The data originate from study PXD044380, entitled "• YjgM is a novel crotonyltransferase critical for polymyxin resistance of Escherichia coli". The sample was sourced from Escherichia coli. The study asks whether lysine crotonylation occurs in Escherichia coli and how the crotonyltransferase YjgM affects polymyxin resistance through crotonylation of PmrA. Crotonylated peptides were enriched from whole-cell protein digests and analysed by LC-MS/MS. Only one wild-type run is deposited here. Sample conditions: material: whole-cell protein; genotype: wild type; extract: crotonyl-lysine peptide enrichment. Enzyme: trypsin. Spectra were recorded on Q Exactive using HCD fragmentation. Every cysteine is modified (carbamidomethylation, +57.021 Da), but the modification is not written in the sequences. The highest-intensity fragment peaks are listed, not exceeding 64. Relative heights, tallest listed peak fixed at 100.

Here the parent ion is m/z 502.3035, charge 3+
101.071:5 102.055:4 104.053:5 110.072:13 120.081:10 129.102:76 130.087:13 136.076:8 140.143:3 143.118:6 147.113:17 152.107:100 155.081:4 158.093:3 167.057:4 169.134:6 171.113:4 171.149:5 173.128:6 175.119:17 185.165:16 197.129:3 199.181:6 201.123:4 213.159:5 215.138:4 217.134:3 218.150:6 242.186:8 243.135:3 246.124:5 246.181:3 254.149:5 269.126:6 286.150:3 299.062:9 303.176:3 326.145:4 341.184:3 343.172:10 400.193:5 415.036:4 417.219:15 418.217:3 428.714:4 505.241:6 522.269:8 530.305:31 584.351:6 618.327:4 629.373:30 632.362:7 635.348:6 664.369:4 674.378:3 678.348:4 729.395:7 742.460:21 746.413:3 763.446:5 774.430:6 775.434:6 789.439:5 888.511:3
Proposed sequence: IKPGNGK[+68.0262]IVINQR
Assignment confidence: 0.90
Formula: C67H117N21O18
Calculated mass: 1503.8885 Da
Specificity: one end was not made by the enzyme
Explained peaks: 175.119 y1, 303.176 y2, 417.219 y3, 530.305 y4, 629.373 y5, 742.460 y6, 632.362 y11 2+, 242.186 b2, 763.446 b7, 158.093 y1-NH3, 286.150 y2-NH3, 400.193 y3-NH3, 746.413 b7-NH3, 269.126 internal PGN, 326.145 internal PGNG, 522.269 internal PGNGK[+68.0262], 635.348 internal PGNGK[+68.0262]I, 101.071 imm(Q)